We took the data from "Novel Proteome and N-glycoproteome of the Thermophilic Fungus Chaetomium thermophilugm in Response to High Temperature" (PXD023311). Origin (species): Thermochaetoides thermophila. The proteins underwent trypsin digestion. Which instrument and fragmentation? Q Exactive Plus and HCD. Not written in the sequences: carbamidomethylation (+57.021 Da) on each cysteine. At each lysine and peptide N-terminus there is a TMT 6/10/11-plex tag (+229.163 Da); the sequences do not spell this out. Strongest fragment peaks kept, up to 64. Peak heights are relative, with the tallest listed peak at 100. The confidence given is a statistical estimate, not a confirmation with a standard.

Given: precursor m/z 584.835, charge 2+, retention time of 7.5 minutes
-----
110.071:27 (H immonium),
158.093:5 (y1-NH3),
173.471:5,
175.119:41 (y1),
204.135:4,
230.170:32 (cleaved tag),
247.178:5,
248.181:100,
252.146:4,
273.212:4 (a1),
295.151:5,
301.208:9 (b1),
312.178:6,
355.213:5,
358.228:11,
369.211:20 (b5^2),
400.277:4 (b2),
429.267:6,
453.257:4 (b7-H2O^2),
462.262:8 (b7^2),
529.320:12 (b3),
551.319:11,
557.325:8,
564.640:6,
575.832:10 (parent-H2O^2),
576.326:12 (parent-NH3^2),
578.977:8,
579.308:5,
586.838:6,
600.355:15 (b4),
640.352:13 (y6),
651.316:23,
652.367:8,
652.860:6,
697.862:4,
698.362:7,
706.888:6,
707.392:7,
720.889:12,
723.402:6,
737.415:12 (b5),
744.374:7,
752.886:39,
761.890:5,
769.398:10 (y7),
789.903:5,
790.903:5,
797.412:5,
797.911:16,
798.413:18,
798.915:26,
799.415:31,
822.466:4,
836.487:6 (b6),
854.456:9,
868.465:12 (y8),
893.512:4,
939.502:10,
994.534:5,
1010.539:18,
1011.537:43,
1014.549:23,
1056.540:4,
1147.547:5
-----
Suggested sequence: AVEAHVSAR
How sure: 99%
Alternatives: none close
Mods: only the fixed ones
Theoretical neutral mass: 1167.6563 Da
Explained intensity: 31%
Backbone bonds with an ion: 8 of 8
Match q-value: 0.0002
Species: Chaetomium thermophilum
Observed mass: 1167.655 Da
Residues the ladder does not order: none